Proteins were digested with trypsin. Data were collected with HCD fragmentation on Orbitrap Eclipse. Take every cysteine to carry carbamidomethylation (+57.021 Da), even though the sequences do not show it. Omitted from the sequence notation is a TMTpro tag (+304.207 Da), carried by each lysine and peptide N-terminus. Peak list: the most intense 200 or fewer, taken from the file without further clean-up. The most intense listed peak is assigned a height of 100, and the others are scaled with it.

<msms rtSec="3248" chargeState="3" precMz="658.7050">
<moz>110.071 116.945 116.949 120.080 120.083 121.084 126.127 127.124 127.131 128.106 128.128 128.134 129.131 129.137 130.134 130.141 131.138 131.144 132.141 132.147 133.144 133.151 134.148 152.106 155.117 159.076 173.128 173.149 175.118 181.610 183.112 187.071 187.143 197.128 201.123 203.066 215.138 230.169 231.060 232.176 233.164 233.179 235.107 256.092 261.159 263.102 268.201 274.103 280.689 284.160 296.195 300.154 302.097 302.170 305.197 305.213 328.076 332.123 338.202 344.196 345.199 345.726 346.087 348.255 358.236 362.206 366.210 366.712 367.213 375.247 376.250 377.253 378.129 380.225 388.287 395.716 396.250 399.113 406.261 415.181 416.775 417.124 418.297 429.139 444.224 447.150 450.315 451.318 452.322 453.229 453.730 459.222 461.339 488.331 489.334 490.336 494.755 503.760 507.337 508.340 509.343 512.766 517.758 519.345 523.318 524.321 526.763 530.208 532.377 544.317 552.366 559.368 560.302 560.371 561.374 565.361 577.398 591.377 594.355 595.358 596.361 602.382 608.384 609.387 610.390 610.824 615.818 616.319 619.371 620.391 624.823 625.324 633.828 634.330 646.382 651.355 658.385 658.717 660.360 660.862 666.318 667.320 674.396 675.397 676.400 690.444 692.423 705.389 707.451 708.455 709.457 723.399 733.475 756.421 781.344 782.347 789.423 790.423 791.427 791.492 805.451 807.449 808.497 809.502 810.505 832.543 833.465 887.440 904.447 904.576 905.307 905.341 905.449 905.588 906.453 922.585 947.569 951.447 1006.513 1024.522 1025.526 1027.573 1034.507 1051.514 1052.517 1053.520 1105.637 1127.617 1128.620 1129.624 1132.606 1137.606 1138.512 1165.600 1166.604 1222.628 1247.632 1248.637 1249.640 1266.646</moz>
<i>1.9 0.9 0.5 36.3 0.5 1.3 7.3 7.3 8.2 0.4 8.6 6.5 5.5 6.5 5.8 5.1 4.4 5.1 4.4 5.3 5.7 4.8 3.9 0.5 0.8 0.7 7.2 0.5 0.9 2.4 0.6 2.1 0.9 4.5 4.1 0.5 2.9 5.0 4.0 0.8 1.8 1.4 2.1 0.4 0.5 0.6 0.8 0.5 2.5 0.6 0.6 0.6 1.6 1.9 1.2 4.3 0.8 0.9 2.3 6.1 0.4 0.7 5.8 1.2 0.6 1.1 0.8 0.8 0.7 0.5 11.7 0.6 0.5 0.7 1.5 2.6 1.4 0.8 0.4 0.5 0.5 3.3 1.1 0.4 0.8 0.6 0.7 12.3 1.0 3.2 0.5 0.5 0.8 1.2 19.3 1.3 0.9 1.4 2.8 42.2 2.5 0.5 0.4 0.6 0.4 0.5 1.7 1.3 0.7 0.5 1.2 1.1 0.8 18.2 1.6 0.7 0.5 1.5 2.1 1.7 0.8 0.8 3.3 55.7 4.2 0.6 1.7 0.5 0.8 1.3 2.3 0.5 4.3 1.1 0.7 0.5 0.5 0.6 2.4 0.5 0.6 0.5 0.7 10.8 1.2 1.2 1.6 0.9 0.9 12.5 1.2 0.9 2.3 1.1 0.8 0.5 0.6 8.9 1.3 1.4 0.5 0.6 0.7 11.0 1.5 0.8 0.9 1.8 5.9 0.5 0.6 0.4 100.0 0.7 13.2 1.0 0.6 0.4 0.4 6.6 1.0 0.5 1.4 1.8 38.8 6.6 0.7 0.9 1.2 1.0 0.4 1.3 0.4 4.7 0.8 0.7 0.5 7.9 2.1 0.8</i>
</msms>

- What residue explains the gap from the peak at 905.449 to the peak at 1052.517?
  Measured gap 147.068 versus residue mass 147.068: a match to phenylalanine (F).

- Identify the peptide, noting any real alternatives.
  {"ALADDDFLTVTGK": "very strong, 99%"}

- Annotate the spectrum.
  {"905.449": "b6", "609.387": "y3", "508.340": "y2", "1052.517": "b7", "120.080": "Imm-F", "489.334": "b2", "560.371": "b3", "906.453": "b6 iso1", "708.455": "y4", "451.318": "y1", "376.250": "b1", "809.502": "y5", "675.397": "b4", "790.423": "b5", "128.128": "tag reporter", "127.131": "tag reporter", "1248.637": "b9-H2O", "126.127": "tag reporter", "127.124": "tag reporter", "173.128": "int(TV-CO)", "1053.520": "b7 iso1", "1024.522": "a7", "128.134": "tag reporter", "129.137": "tag reporter", "344.196": "int(FLT-H2O)", "130.134": "tag reporter", "346.087": "int(DDD)", "133.144": "tag reporter", "129.131": "tag reporter", "132.147": "tag reporter", "131.144": "tag reporter", "130.141": "tag reporter", "133.151": "tag reporter", "1165.600": "b8", "197.128": "int(LT-H2O)", "132.141": "tag reporter", "131.138": "tag reporter", "305.213": "tag ion", "610.390": "y3 iso1", "201.123": "int(TV)", "231.060": "int(DD)", "134.148": "tag reporter", "417.124": "int(ADDD)", "215.138": "int(LT)", "509.343": "y2 iso1", "235.107": "int(DF-CO)", "187.071": "int(AD)", "1249.640": "b9-H2O iso1", "302.170": "int(TVT)", "233.164": "int(FL-CO)", "887.440": "b6-H2O", "561.374": "b3 iso1", "302.097": "int(ADD)", "591.377": "y3-H2O", "810.505": "y5 iso1", "396.250": "y5-H2O++", "1034.507": "b7-H2O", "791.492": "y5-H2O", "490.336": "b2 iso1", "791.427": "b5 iso1", "1137.606": "a8", "121.084": "Imm-F iso1", "348.255": "a1", "709.457": "y4 iso1", "305.197": "y3++", "690.444": "y4-H2O", "676.400": "b4 iso1", "362.206": "int(FLT)", "1025.526": "a7 iso1", "922.585": "y6", "452.322": "y1 iso1", "187.143": "int(LT-CO)", "461.339": "a2", "1266.646": "b9", "1166.604": "b8 iso1", "159.076": "int(TG)", "345.726": "y4-H2O++", "532.377": "a3", "263.102": "int(DF)", "284.160": "int(TVT-H2O)", "377.253": "b1 iso1", "296.195": "y3-H2O++", "300.154": "int(LAD)", "183.112": "int(TV-H2O)", "261.159": "int(FL)", "203.066": "int(DD-CO)", "415.181": "int(LADD)", "378.129": "int(DDF)", "904.576": "y6-H2O", "345.199": "int(FLT-H2O) iso1"}